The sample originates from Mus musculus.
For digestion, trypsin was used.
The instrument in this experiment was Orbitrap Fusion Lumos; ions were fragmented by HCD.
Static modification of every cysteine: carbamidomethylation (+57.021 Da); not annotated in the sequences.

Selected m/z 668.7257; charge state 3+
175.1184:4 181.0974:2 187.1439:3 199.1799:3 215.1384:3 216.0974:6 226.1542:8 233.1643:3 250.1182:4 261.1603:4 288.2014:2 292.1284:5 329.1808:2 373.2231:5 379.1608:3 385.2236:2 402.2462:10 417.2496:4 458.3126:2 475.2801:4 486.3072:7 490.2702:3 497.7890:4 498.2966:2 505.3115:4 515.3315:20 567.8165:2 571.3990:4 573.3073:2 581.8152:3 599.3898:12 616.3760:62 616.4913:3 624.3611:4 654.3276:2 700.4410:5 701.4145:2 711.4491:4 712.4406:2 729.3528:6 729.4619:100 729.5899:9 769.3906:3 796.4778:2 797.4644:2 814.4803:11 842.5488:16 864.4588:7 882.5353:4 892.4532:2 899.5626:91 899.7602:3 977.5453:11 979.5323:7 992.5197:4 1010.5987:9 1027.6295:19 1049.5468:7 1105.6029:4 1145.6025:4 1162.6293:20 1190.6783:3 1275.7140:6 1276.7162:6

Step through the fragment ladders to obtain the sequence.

From precursor m/z 668.7257 and charge 3+, the neutral mass comes to 2003.155 Da.

The y series goes from the C-terminus, and its starting value is water plus a proton (19.018):
y1 175.1184: +156.1006 = R
y2 288.2014: +113.0830 = L/I
y3 402.2462: +114.0448 = N
y4 515.3315: +113.0853 = L/I
y5 616.3760: +101.0445 = T
y6 729.4619: +113.0859 = L/I
y7 842.5488: +113.0869 = L/I
y8 899.5626: +57.0138 = G
y9 1027.6295: +128.0669 = Q
y10 1190.6783: +163.0488 = Y
From the last y ion to the intact peptide (MH+): 813.48 = an open gap

b series read N-terminus first; origin at a proton (1.007):
b2 226.1542: +225.1469 = tentatively K + P, order unknown
b3 373.2231: +147.0689 = F
b4 486.3072: +113.0841 = L/I
b5 599.3898: +113.0826 = L/I
b6 700.4410: +101.0512 = T
b7 814.4803: +114.0393 = N
b8 977.5453: +163.0650 = Y
b9 1105.6029: +128.0576 = Q
b10 1162.6293: +57.0264 = G
b11 1275.7140: +113.0847 = L/I

Reading, N- to C-terminus: [225.1469 Da]FLLTNYQGLLTLNLR (unresolved stretches are given as masses). L = Leu or Ile.

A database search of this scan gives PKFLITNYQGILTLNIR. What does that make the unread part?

PK accounts for the 225.1469 gap (calc. 225.148).
Total: 2003.157 Da calculated, 2003.155 Da from the precursor.

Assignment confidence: confident
Fragment matches:
729.4619 → y_6
899.5626 → y_8
616.3760 → y_5
1162.6293 → b_10
515.3315 → y_4
1027.6295 → y_9
842.5488 → y_7
599.3898 → b_5
977.5453 → b_8
814.4803 → b_7
402.2462 → y_3
1010.5987 → y_9-NH3
226.1542 → b_2
486.3072 → b_4
1276.7162 → b_11 isotope
216.0974 → int. TN
1275.7140 → b_11
292.1284 → int. YQ
700.4410 → b_6
373.2231 → b_3
175.1184 → y_1
1145.6025 → b_10-NH3
882.5353 → y_8-NH3
571.3990 → a_5
711.4491 → y_6-H2O
505.3115 → y_9-H2O++
1105.6029 → b_9
261.1603 → int. FL
1190.6783 → y_10
379.1608 → int. TNY
187.1439 → int. IT-CO
233.1643 → int. FL-CO
581.8152 → b_10++
215.1384 → int. IT
797.4644 → b_7-NH3
288.2014 → y_2
498.2966 → y_4-NH3
573.3073 → b_10-NH3++
385.2236 → y_3-NH3
712.4406 → y_6-NH3
458.3126 → a_4
329.1808 → int. ITN
796.4778 → b_7-H2O